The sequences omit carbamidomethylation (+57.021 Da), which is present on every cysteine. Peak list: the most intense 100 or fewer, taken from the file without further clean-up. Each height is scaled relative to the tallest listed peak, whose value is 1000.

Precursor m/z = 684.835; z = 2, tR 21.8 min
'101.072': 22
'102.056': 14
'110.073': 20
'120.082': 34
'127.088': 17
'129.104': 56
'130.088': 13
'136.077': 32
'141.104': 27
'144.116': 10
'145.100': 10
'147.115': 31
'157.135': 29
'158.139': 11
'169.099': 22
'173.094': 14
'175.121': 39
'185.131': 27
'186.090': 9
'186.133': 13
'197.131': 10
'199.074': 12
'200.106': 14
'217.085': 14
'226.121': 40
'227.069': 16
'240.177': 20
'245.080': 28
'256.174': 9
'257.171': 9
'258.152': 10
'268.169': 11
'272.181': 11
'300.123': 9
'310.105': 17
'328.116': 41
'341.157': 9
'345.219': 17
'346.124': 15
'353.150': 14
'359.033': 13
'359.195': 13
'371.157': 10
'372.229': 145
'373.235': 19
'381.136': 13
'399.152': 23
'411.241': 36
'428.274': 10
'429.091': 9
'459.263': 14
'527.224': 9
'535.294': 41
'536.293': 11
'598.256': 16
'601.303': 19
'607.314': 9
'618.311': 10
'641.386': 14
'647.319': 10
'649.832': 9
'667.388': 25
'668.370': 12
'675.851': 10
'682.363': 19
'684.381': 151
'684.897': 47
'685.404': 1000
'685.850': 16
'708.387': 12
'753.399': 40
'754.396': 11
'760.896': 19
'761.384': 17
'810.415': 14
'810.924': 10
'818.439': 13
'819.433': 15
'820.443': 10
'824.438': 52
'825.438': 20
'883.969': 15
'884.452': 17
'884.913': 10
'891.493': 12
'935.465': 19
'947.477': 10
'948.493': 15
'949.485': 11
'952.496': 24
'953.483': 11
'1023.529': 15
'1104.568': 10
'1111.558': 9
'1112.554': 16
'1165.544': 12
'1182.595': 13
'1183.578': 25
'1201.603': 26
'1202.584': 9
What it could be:
* EDTAQAAFYPQK [99%]
Modified residues: none; Molecular formula: C61H89N15O21; Theoretical neutral mass: 1367.6357 Da; Bonds covered: 9 of 11; Protein match: Tight junction protein 1 (TJP1, Q07157); Position in protein: 1491-1502; Organism: Homo sapiens
Fragment matches:
y1: 147.12
y3: 372.23
y4: 535.29
y5: 682.36
y6: 753.40
y7: 824.44
y8: 952.50
y9: 1023.53
b2: 245.08
b3: 346.12
y1-H2O: 129.10
y1-NH3: 130.09
y2-NH3: 258.15
y8-NH3: 935.47
b2-H2O: 227.07
b3-H2O: 328.12
b4-H2O: 399.15
b5-H2O: 527.22
b6-H2O: 598.26
a1: 102.06
a2: 217.09
imm(Q): 101.07
imm(F): 120.08
imm(Y): 136.08
y3+i: 373.24
y4+i: 536.29
y6+i: 754.40
y7+i: 825.44

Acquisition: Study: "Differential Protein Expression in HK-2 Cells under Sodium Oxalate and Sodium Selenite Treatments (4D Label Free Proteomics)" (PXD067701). Sample species: Homo sapiens. The sample: strain: HK-2; material: cells. Proteins were digested with trypsin. Acquisition details: instrument Q Exactive, fragmentation HCD.